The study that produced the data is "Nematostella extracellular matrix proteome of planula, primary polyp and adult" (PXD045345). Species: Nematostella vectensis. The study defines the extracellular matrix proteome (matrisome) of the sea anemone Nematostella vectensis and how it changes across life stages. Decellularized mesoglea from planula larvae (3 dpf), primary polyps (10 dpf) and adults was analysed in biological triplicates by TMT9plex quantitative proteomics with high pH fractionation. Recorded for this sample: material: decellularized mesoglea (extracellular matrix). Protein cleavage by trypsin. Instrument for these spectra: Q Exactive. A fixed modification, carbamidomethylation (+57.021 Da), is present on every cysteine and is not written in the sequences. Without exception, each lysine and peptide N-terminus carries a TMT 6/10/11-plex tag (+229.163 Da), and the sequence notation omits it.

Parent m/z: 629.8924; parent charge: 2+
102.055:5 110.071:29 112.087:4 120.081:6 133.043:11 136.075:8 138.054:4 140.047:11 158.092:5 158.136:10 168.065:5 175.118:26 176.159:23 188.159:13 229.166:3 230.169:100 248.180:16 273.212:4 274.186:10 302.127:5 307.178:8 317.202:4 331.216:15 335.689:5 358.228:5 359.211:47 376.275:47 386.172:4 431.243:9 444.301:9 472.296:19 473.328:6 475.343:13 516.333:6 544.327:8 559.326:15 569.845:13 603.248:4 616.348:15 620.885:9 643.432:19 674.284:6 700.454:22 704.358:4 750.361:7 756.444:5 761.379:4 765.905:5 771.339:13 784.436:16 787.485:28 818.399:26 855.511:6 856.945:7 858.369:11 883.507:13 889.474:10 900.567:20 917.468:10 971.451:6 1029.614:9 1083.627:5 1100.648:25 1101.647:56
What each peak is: y1 +K 376.275, y2 +V 475.343, y4 +PA 643.432, y5 +G 700.454, y6 +S 787.485, y7 +L 900.567, b1 +E 359.211, b2 +L 472.296, b3 +S 559.326, b4 +G 616.348, b6 +PA 784.436, b7 +V 883.507, a1 331.216, a2 444.301, a6 756.444, a7 855.511, prec-H2O^2+ 620.885, immonium E 102.055, whole tag 230.169
Rank 1: ELSGPAVK
Confidence: secure, 99%
Mods: only the fixed ones; Calculated mass: 1257.7698 Da; Error: +0.3 ppm; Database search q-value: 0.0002